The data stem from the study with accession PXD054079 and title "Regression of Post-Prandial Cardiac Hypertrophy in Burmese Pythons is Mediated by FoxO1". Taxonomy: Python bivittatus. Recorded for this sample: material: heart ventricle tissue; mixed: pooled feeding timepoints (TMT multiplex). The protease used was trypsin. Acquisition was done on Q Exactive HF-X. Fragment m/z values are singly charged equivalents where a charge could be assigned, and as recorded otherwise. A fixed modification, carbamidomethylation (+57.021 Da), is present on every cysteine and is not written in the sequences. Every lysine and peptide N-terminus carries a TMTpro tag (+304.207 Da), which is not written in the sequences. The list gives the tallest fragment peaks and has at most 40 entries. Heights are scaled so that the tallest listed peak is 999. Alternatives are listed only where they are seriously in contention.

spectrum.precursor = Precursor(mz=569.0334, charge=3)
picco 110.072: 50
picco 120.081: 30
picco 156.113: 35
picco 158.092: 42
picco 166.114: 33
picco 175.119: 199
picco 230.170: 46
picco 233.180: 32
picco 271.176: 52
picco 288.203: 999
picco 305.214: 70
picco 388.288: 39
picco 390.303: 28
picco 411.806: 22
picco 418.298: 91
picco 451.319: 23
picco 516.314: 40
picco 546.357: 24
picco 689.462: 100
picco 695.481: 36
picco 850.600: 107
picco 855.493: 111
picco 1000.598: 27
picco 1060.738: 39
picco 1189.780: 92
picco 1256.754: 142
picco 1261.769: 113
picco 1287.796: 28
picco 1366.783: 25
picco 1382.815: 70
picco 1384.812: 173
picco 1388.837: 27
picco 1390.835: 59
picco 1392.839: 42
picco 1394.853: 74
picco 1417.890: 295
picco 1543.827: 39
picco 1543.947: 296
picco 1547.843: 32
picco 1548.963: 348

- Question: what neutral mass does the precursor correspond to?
  Neutral mass: 1704.078 Da; formula: (m/z − 1.00728) × 3.

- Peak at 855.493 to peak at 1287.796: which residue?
  With a residue mass of 432.302, lysine (K) with a TMTpro tag matches the gap of 432.303.

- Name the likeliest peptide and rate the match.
    LKPLEIDLR [confident]

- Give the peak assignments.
  y2 288.203
b7 1417.890
y1 175.119
y7 855.493
b2 850.600
b5 1189.780
b1 418.298
whole tag 305.214
y2-17 271.176
y1-17 158.092
y4 516.314
b4 1060.738
y8 1287.796
a1 390.303

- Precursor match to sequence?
  The error is -0.7 ppm, given a calculated m/z of 569.0338.

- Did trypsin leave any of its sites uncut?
  The peptide contains none.